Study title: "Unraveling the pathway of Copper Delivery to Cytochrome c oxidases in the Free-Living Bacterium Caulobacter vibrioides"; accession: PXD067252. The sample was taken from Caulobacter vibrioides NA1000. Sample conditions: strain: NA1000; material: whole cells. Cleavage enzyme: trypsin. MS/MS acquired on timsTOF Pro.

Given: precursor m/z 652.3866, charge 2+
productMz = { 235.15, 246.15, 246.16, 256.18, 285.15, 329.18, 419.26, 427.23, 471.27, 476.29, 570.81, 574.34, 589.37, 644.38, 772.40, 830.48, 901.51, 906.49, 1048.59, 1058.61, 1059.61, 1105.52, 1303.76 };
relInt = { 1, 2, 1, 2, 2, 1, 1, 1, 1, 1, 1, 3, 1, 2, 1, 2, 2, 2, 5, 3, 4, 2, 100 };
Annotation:
  246.16 y2 +AR
  644.38 y6
  1048.59 y10
  574.34 y11 2+ +V
  256.18 b2 +RV
  830.48 b8
  1058.61 b10 +LD
  1303.76 parent
Top candidate: RVPAHVLGLDAR - 90%
PTMs: none
Chemical formula: C57H98N20O15
Error: +5.1 ppm
Share of listed intensity explained: 83%
Cleavages seen: 5 of 11
Source protein: PDZ domain family protein (CCNA_00150, A0A0H3C2W3)
Organism: Caulobacter vibrioides
Neutral mass: 1302.759 Da
Order not shown by the fragments: P3-V6, L7-G8, L9-D10, A11-R12